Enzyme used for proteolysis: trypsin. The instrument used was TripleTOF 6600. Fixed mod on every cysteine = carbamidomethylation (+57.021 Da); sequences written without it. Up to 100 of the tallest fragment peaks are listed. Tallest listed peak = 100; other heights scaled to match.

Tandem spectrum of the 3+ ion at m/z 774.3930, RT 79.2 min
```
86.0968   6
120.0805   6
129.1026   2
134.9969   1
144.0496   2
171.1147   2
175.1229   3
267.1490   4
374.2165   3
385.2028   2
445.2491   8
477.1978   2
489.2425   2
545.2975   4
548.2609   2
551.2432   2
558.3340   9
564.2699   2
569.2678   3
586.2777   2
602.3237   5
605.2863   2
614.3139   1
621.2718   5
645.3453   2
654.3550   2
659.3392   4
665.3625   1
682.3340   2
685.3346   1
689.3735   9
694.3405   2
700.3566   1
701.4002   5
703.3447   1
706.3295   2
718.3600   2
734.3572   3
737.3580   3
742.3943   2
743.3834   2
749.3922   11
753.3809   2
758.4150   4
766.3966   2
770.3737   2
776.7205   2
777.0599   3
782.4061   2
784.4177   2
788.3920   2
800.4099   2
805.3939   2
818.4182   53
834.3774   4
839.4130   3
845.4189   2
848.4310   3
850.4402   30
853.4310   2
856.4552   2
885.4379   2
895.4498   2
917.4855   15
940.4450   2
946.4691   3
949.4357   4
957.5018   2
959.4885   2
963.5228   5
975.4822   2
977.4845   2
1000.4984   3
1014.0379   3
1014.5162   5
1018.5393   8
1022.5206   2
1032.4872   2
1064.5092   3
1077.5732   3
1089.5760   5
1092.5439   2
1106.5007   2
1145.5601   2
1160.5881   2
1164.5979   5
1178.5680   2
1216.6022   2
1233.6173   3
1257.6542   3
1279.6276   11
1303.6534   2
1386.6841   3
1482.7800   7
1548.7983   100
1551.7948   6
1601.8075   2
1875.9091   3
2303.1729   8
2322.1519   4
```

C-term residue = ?
Arginine [R].

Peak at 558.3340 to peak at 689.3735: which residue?
The two peaks differ by 131.0395; this matches methionine (M), residue mass 131.0405.

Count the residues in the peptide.
Its length is 22 residues.

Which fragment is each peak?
{"374.2165": "y3 +QAR", "445.2491": "y4 +A", "558.3340": "y5 +L", "689.3735": "y6 +M", "818.4182": "y7 +E", "917.4855": "y8 +V", "1018.5393": "y9 +T", "1089.5760": "y10 +A", "545.2975": "y10^2+", "1160.5881": "y11 +A", "1257.6542": "y12 +P", "1482.7800": "y15 +PGA", "856.4552": "y17^2+ +TK", "1014.0379": "y20^2+ +NSN", "839.4130": "b7", "1064.5092": "b10 +PGA", "1303.6534": "b13 +PAA", "800.4099": "y7-H2O", "975.4822": "b9-H2O", "1386.6841": "b14-H2O", "694.3405": "b14-NH3^2+", "743.3834": "b15-H2O^2+", "267.1490": "a2", "86.0968": "imm. L/I", "120.0805": "imm. F"}

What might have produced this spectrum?
FFNSNTKPGAPAATVEMLAQAR
Confidence: 99%

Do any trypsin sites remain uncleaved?
No.

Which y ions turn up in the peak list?
y3, y4, y5, y6, y7, y8, y9, y10, y11, y12, y15, y17 and y20.